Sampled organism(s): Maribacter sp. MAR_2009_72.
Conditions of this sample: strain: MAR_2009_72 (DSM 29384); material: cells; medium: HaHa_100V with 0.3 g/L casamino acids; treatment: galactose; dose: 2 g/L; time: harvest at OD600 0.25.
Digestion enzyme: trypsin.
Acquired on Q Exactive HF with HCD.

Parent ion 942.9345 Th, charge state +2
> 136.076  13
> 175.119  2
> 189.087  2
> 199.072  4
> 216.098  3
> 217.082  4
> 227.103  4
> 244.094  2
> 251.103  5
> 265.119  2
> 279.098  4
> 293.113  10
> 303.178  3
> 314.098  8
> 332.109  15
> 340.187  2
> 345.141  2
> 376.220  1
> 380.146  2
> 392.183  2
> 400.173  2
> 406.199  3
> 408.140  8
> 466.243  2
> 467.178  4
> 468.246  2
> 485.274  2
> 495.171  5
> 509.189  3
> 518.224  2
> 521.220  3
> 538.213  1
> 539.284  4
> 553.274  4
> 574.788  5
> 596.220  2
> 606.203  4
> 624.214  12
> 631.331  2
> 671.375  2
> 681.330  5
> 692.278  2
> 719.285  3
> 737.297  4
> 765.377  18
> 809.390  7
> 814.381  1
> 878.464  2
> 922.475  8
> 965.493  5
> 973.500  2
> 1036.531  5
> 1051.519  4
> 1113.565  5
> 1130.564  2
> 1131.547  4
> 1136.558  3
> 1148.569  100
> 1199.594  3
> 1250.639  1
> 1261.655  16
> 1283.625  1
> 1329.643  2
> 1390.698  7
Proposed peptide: DTDYELPELQQSYGAR 99%
Modified residues: none
Calculated monoisotopic mass: 1883.8537 Da
Precursor mass error: +0.4 ppm
Bond coverage: 13 of 15
Precursor neutral mass: 1883.854 Da
Order not fixed by the main ion series: D1-T2, G14-A15
Identified fragments: 136.076 (Y immonium) | 175.119 (y1) | 189.087 (a2) | 199.072 (b2-H2O) | 216.098 (int. QS) | 217.082 (b2) | 227.103 (int. PE) | 251.103 (int. SY) | 265.119 (int. YE-CO) | 279.098 (int. DY) | 293.113 (int. YE) | 303.178 (y3) | 314.098 (b3-H2O) | 332.109 (b3) | 340.187 (int. ELP) | 380.146 (int. TDY) | 406.199 (int. YEL) | 408.140 (int. DYE) | 466.243 (y4) | 467.178 (a4) | 468.246 (int. PELQ) | 495.171 (b4) | 509.189 (int. TDYE) | 553.274 (y5) | 574.788 (y10++) | 596.220 (a5) | 606.203 (b5-H2O) | 624.214 (b5) | 631.331 (y11++) | 681.330 (y6) | 719.285 (b6-H2O) | 737.297 (b6) | 809.390 (y7) | 922.475 (y8) | 1051.519 (y9) | 1130.564 (y10-H2O) | 1131.547 (y10-NH3) | 1148.569 (y10) | 1261.655 (y11) | 1390.698 (y12)
Another precursor seems to contribute: KNEISVNTSYFTNEYASLPEYQTK [z=3] - 376.220 (y3) | 485.274 (b4) | 539.284 (y4) | 671.375 (b6) | 765.377 (y6) | 878.464 (y7) | 965.493 (y8) | 973.500 (b9) | 1036.531 (y9) | 1136.558 (b10) | 1199.594 (y10) | 1283.625 (b11)